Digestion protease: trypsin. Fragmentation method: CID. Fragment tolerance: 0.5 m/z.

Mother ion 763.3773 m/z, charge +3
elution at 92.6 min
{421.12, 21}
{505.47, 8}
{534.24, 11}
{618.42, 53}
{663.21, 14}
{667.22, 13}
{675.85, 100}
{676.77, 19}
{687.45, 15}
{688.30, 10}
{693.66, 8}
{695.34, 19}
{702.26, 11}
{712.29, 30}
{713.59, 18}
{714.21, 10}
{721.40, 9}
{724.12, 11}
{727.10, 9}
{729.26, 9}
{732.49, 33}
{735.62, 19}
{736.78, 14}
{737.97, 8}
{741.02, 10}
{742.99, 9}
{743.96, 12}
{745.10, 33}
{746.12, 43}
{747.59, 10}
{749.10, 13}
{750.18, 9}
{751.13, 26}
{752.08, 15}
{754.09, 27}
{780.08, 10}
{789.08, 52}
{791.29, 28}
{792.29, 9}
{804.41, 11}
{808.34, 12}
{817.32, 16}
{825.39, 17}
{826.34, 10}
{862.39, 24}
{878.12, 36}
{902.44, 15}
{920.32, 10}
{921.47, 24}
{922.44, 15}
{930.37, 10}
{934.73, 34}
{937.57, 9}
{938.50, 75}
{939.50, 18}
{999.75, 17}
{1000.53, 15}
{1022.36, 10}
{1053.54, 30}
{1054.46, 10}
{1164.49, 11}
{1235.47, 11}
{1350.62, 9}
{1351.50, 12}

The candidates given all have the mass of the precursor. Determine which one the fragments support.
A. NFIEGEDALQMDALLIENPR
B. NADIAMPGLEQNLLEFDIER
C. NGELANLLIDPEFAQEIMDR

NGELANLLIDPEFAQEIMDR, labeled C. Compare the matched b and y ions: 1 for A, 5 for B and 18 for C.

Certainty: very strong, 99%
Ions assigned:
675.85 → y11(2+)
938.50 → b9
618.42 → y10(2+)
789.08 → y13(2+)
878.12 → b16(2+)
934.73 → b17(2+)
732.49 → y12(2+)
1053.54 → b10
712.29 → b7
791.29 → y6
921.47 → b9-NH3
862.39 → y7
421.12 → y3
939.50 → b9 M+1
825.39 → b8
902.44 → y15(2+)
922.44 → b9-NH3 M+1
663.21 → y5
808.34 → b8-NH3
534.24 → y4
1235.47 → y10
804.41 → b15-H2O(2+)
826.34 → b8 M+1
1054.46 → b10 M+1
1350.62 → y11
792.29 → y6 M+1